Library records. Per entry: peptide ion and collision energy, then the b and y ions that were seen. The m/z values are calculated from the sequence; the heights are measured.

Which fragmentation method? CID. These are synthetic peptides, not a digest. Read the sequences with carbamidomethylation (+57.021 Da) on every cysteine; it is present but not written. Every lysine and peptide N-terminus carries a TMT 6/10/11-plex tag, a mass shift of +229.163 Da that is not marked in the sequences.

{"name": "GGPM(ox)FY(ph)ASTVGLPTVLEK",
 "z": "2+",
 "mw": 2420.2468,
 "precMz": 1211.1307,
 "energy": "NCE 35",
 "peak_mz": [344.213, 376.276, 505.318, 588.301, 618.402, 643.400, 717.471, 735.370, 818.518, 915.571, 917.484, 978.399, 1028.655, 1039.528, 1049.437, 1068.038, 1085.677, 1136.469, 1184.745, 1237.516, 1285.793, 1336.585, 1372.825, 1393.606, 1443.862, 1506.690, 1686.892, 1803.859, 1833.960, 1916.943, 1980.995],
 "y": [10, 110, 70, 30, 180, 30, 80, 50, 30, 1000, 40, 60, 140, 30, 80, 70, 640, 50, 210, 10, 110, 200, 110, 80, 200, 450, 60, 20, 30, 60, 10],
 "ann": ["b2", "y1", "y2", "b4", "y3", "y10 2+", "y4", "b5", "y5", "y6", "y14 2+", "b6", "y7", "y16 2+", "b7", "y17 2+", "y8", "b8", "y9", "b9", "y10", "b10", "y11", "b11", "y12", "b12", "y13", "b15", "y14", "b16", "y15"]}

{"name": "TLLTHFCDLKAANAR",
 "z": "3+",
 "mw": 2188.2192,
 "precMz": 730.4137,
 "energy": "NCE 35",
 "peak_mz": [246.156, 331.218, 360.199, 398.250, 430.269, 431.236, 444.302, 486.811, 502.273, 544.325, 551.799, 557.386, 609.313, 624.340, 658.434, 665.855, 697.874, 766.404, 795.493, 816.928, 844.484, 859.531, 873.470, 880.003, 915.521, 930.012, 942.561, 972.615, 1008.061, 1087.642, 1102.592, 1217.619, 1247.673, 1330.703, 1394.741],
 "y": [13, 93, 27, 93, 27, 40, 93, 1000, 120, 133, 40, 133, 147, 93, 187, 160, 680, 200, 67, 200, 120, 80, 213, 67, 53, 293, 40, 200, 253, 27, 67, 280, 53, 27, 27],
 "ann": ["y2", "b1", "y3", "b5 2+", "y6 2+", "y4", "b2", "y7 2+", "y5", "y8 2+", "b7 2+", "b3", "b8 2+", "y9 2+", "b4", "b9 2+", "y10 2+", "y11 2+", "b5", "y12 2+", "b10 2+", "y6", "y13 2+", "b11 2+", "b12 2+", "y14 2+", "b6", "y7", "b14 2+", "y8", "b7", "b8", "y9", "b9", "y10"]}

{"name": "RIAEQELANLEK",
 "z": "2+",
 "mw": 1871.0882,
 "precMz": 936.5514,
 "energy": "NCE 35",
 "peak_mz": [376.276, 386.271, 478.772, 499.355, 505.318, 535.314, 570.393, 618.402, 627.854, 684.396, 687.377, 699.435, 732.445, 743.919, 748.917, 803.482, 827.494, 916.567, 956.536, 1045.609, 1069.620, 1140.657, 1173.668, 1254.700, 1302.710, 1367.784, 1373.747, 1486.831, 1496.827],
 "y": [830, 180, 50, 60, 400, 40, 230, 330, 240, 110, 10, 1000, 450, 10, 240, 490, 190, 770, 630, 190, 250, 330, 790, 340, 120, 280, 220, 300, 970],
 "ann": ["y1", "b1", "b6 2+", "b2", "y2", "b7 2+", "b3", "y3", "b9 2+", "b10 2+", "y10 2+", "b4", "y4", "y11 2+", "b11 2+", "y5", "b5", "y6", "b6", "y7", "b7", "b8", "y8", "b9", "y9", "b10", "y10", "y11", "b11"]}

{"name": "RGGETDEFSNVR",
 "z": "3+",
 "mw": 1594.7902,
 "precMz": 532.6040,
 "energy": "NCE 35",
 "peak_mz": [175.119, 222.150, 250.661, 274.187, 311.669, 315.182, 365.706, 376.190, 386.271, 388.230, 423.219, 433.704, 443.293, 475.262, 487.741, 500.314, 548.749, 561.275, 577.260, 604.791, 622.331, 629.357, 661.812, 711.347, 751.373, 845.431, 866.400, 967.448],
 "y": [120, 10, 30, 50, 20, 110, 60, 150, 60, 40, 1000, 30, 30, 160, 300, 160, 50, 90, 20, 30, 230, 110, 200, 140, 440, 20, 30, 40],
 "ann": ["y1", "b2 2+", "b3 2+", "y2", "y5 2+", "b4 2+", "b5 2+", "y6 2+", "b1", "y3", "b6 2+", "y7 2+", "b2", "y4", "b7 2+", "b3", "y9 2+", "b8 2+", "y10 2+", "b9 2+", "y5", "b4", "b10 2+", "b11 2+", "y6", "b6", "y7", "y8"]}

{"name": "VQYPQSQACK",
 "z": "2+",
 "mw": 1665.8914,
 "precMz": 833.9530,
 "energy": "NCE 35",
 "peak_mz": [329.239, 376.276, 457.297, 524.276, 536.306, 605.808, 607.344, 620.361, 717.413, 735.402, 822.434, 845.472, 932.504, 950.493, 1047.545, 1060.562, 1131.600, 1210.609, 1291.630, 1338.667],
 "y": [150, 50, 390, 40, 90, 20, 110, 410, 20, 50, 110, 40, 40, 30, 1000, 70, 70, 260, 50, 210],
 "ann": ["b1", "y1", "b2", "y7 2+", "y2", "y8 2+", "y3", "b3", "b4", "y4", "y5", "b5", "b6", "y6", "y7", "b7", "b8", "y8", "b9", "y9"]}

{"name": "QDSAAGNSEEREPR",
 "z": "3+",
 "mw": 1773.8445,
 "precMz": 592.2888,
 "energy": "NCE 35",
 "peak_mz": [175.119, 272.172, 279.161, 343.683, 358.229, 401.214, 473.256, 508.741, 537.252, 557.315, 560.288, 572.771, 631.325, 651.805, 686.358, 687.826, 702.362, 709.319, 752.347, 759.383, 800.874, 873.426, 1089.501, 1218.544],
 "y": [20, 460, 40, 80, 30, 20, 130, 10, 10, 30, 40, 10, 60, 250, 10, 160, 40, 50, 1000, 30, 30, 20, 30, 40],
 "ann": ["y1", "y2", "y4 2+", "y5 2+", "b1", "y3", "b2", "y8 2+", "y9 2+", "y4", "b3", "y10 2+", "b4", "y12 2+", "y5", "b11 2+", "b5", "y13 2+", "b12 2+", "b6", "b13 2+", "b7", "b9", "b10"]}

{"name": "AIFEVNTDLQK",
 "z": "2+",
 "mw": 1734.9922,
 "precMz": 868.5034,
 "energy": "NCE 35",
 "peak_mz": [301.207, 376.276, 414.291, 474.272, 504.334, 561.360, 617.418, 690.402, 732.445, 789.471, 833.493, 903.514, 947.536, 1004.561, 1046.604, 1119.588, 1175.647, 1232.672, 1322.715, 1360.731, 1435.799],
 "y": [200, 300, 340, 20, 140, 230, 1000, 680, 180, 490, 230, 190, 490, 100, 360, 900, 260, 120, 540, 180, 200],
 "ann": ["b1", "y1", "b2", "y6 2+", "y2", "b3", "y3", "b4", "y4", "b5", "y5", "b6", "y6", "b7", "y7", "b8", "y8", "b9", "y9", "b10", "y10"]}

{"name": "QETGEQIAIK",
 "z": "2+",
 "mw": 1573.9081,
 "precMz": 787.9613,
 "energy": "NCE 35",
 "peak_mz": [358.229, 376.276, 487.271, 489.360, 560.397, 588.319, 645.341, 673.481, 801.540, 902.442, 930.582, 987.604, 1015.526, 1086.563, 1088.651, 1199.647, 1217.694],
 "y": [340, 960, 590, 580, 970, 270, 160, 390, 270, 950, 150, 580, 860, 1000, 720, 880, 560],
 "ann": ["b1", "y1", "b2", "y2", "y3", "b3", "b4", "y4", "y5", "b6", "y6", "y7", "b7", "b8", "y8", "b9", "y9"]}